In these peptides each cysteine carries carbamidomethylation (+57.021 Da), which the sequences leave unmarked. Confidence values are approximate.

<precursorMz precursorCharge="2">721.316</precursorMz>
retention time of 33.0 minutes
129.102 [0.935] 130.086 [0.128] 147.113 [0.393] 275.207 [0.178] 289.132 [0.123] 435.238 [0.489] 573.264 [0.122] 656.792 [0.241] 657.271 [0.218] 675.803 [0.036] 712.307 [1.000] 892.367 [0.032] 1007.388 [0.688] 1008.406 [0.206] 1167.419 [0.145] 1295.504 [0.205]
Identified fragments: 147.113 y1 +K, 275.207 y2 +K, 435.238 y3 +C, 656.792 y11++, 573.264 b5, 892.367 b8 +GMM, 1007.388 b9 +D, 1167.419 b10 +C, 1295.504 b11 +K, 129.102 y1-H2O, 130.086 y1-NH3, 712.307 precursor-H2O++, 289.132 internal-CK
Hits: {"ERTGEGMMDCKK": "99%"}
PTMs: only the fixed ones | Molecular formula: C55H96N18O21S3 | Calculated monoisotopic mass: 1440.6160 Da | Backbone bonds with an ion: 6 of 11 | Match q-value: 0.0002 | Protein's organism: Pseudomonas putida | Precursor neutral mass: 1440.617 Da

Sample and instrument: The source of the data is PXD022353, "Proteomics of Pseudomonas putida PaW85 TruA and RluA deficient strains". The biological material was derived from Pseudomonas putida KT2440. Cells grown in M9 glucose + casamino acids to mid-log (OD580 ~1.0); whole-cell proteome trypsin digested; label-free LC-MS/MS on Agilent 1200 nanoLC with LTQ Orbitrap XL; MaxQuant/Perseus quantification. Experimental condition: strain: PaW85 (KT2440 isogenic); material: whole cells; genotype: rluA deletion; medium: M9 glucose + casamino acids; time: mid-log phase. Proteins were cut into peptides with trypsin. Acquisition was done on LTQ Orbitrap XL.